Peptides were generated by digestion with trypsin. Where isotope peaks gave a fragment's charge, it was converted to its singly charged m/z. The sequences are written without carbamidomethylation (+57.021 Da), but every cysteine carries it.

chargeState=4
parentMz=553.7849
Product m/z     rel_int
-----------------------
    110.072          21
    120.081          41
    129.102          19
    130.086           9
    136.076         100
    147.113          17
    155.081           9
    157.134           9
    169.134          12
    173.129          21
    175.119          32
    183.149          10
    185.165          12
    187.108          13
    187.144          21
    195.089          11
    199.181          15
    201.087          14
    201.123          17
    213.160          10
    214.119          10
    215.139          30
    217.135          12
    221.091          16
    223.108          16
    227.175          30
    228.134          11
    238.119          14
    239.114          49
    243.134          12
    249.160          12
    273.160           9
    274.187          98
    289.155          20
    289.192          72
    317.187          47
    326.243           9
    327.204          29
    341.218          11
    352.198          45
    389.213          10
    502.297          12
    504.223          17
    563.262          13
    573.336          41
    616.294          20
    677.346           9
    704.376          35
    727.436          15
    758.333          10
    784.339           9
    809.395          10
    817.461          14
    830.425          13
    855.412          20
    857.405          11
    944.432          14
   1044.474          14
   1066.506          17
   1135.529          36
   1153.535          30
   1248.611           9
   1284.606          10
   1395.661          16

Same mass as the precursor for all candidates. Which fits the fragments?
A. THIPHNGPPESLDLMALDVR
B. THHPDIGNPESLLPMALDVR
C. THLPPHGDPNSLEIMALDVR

THLPPHGDPNSLEIMALDVR, choice C. b and y ions that find a matching peak: 10 for A, 7 for B and 13 for C.

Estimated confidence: 99%
Ions assigned:
ion	m/z
y1	175.119
y2	274.187
y3	389.213
y4	502.297
y5	573.336
y6	704.376
y7	817.461
b2	239.114
b3	352.198
b8	855.412
b10	1066.506
b11	1153.535
b13	1395.661
b11-H2O	1135.529
b12-H2O	1248.611
int. PPHGD	504.223
imm(H)	110.072